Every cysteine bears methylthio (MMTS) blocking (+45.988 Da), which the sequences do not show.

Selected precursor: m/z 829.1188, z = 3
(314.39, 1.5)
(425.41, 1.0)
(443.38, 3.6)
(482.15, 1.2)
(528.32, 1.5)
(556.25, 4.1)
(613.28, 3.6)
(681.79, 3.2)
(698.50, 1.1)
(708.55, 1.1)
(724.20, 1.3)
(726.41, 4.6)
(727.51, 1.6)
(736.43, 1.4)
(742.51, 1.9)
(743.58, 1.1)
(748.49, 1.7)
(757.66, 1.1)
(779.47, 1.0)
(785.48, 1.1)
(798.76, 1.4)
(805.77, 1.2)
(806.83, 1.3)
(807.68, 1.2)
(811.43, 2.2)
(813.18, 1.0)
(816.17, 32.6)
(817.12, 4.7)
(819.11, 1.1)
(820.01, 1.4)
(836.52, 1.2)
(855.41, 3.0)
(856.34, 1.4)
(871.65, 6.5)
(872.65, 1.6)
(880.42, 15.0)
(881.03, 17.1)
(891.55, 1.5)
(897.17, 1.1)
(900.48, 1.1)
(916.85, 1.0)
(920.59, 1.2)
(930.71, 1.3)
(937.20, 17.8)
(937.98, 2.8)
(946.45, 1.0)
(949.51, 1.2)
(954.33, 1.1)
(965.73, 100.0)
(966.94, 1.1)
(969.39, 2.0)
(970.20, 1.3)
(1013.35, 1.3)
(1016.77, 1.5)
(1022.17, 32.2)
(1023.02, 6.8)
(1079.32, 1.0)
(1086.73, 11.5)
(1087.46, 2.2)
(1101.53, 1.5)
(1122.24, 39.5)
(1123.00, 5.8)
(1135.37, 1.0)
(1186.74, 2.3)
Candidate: IEAELGLEPVEQEVIVLYKGEK
Estimated probability: 0.90
Next best: none found
Formula: C113H185N25O37
Monoisotopic mass: 2484.3363 Da
Bond coverage: 8 of 21
Protein's organism: Bemisia tabaci
Precursor neutral mass: 2484.335 Da
Residues whose order the peaks leave open: P9-K22
Labelled peaks: y14(2+) at 816.17; y15(2+) at 880.42; y16(2+) at 937.20; y17(2+) at 965.73; y18(2+) at 1022.17; y18(3+) at 681.79; y19(2+) at 1086.73; y20(2+) at 1122.24; y21(2+) at 1186.74; b5 at 556.25; b6 at 613.28; b7 at 726.41; b8 at 855.41; y15-18(2+) at 871.65; b7 M+1 at 727.51; b8 M+1 at 856.34

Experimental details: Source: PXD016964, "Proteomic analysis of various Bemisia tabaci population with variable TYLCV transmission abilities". Species sampled: Bemisia tabaci. Sample details: material: whole adult insects; medium: cotton seedlings. The peptides come from proteins digested with trypsin. The peptides were measured on LTQ Orbitrap Velos. Fragment tolerance: 0.5 m/z.